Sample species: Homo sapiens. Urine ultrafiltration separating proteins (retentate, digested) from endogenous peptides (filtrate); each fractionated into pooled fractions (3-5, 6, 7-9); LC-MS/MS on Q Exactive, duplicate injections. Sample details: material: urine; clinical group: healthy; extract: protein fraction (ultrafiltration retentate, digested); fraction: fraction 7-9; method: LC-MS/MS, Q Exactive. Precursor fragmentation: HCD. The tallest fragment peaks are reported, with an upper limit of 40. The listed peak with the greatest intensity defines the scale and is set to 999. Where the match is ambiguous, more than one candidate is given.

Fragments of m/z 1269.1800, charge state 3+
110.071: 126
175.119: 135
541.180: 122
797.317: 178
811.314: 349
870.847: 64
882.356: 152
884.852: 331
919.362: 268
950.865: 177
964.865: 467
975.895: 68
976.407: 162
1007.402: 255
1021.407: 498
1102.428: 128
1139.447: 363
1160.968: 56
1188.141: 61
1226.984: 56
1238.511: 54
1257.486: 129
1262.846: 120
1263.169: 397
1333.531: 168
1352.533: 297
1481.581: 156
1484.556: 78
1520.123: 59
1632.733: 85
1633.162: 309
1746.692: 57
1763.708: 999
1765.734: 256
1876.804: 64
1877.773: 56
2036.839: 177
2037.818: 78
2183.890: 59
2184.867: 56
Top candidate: NEC(+57.02)HPERTDGC(+57.02)QHFC(+57.02)LPGQESYTC(+57.02)SC(+57.02)AQGYR at M+1
Confidence: 90%
Modified residues: carbamidomethylation on C3, carbamidomethylation on C11, carbamidomethylation on C15, carbamidomethylation on C24 and carbamidomethylation on C26
Molecular formula: C153H226N50O55S5
Theoretical neutral mass: 3803.5028 Da
Matched intensity: 73%
From protein: Vitamin K-dependent protein Z (PROZ, P22891)
Position in protein: 127-157
Organism: Homo sapiens
Stretches of unproven order: N1-H4, P5-D9, G10-Q12, P17-Q19, S21-Y22, T23-Y30
Peak assignments:
110.071  imm(H)
175.119  y1
541.180  b4
811.314  b13^2+
882.356  y15^2+
884.852  b14^2+
964.865  b15^2+
1007.402  b8-NH3
1021.407  b16^2+
1102.428  y9
1139.447  b9
1160.968  y19^2+
1226.984  b20^2+
1262.846  precursor-H2O^3+
1263.169  precursor-NH3^3+
1333.531  y22^2+
1352.533  y11
1481.581  y12
1484.556  b12
1746.692  y15-NH3
1763.708  y15
1876.804  y16
2036.839  y17
2183.890  y18